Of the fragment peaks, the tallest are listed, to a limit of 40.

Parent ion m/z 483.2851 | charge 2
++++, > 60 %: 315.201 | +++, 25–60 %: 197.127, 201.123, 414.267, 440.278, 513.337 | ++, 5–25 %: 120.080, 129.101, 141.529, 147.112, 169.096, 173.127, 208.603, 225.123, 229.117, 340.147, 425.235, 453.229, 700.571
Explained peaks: y3 at 315.201; y4 at 414.267; y2-NH3 at 201.123; a2 at 197.127; y5 at 513.337; b4 at 453.229; b3 at 340.147; a4 at 425.235; y1-H2O at 129.101; y1 at 147.112; b2 at 225.123; internal-PA at 169.096; internal-LD at 229.117
Possible sequences: {"[-17.0265]-QLDLVVPAK": "99%"}
Formula: C45H76N10O13
Monoisotopic mass: 964.5593 Da
Backbone bonds with an ion: 6 of 8
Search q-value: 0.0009
From protein: Zygote defective protein 9 (zyg-9, G5EEM5)
Protein positions: 162-170
Organism: Caenorhabditis elegans
Order not shown by the fragments: Q1-L2, P7-A8

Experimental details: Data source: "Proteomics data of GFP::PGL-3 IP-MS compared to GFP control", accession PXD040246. Sample: Caenorhabditis elegans. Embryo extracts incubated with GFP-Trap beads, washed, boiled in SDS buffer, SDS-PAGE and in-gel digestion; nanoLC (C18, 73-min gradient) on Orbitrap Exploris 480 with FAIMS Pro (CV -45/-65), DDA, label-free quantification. Conditions of this sample: material: embryos; treatment: heat stress (26 °C); extract: GFP-Trap immunoprecipitation. Digestion protease: trypsin. Spectra from Orbitrap Exploris 480, fragmentation method HCD.